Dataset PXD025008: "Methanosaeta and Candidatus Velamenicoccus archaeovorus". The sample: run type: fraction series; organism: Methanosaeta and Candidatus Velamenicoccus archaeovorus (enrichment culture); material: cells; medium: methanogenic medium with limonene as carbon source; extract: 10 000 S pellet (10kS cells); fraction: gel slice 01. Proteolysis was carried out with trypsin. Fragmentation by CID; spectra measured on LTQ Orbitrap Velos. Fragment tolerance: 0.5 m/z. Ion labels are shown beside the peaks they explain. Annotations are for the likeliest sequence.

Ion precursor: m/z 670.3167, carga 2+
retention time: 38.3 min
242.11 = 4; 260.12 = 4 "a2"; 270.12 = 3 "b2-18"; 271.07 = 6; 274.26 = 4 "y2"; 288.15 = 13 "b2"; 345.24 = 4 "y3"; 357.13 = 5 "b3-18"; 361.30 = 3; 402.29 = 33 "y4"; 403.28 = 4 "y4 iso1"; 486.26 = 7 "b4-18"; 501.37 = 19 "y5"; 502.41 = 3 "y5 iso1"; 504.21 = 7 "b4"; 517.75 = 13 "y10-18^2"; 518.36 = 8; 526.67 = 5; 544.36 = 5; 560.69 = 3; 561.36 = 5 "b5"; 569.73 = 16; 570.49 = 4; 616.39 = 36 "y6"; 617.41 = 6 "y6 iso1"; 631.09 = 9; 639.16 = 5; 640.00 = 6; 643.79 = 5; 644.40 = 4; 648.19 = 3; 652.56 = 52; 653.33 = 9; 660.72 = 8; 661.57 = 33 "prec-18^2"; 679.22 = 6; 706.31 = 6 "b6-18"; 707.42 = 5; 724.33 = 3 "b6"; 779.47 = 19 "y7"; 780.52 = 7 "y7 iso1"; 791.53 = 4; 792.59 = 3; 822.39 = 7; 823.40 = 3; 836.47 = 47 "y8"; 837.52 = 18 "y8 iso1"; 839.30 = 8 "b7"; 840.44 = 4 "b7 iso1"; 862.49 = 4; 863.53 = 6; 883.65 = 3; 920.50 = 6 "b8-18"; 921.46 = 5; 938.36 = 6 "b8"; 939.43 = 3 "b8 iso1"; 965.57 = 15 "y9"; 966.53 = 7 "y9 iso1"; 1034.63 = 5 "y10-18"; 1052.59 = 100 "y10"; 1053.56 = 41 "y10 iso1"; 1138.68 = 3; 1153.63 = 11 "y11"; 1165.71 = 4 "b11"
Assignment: WTSEGYDVGAVR, probability 0.99
Modified residues: none; Chemical formula: C59H86N16O20; Mass error: -1.2 ppm; Explained intensity: 71%; Cleavages seen: 11 of 11; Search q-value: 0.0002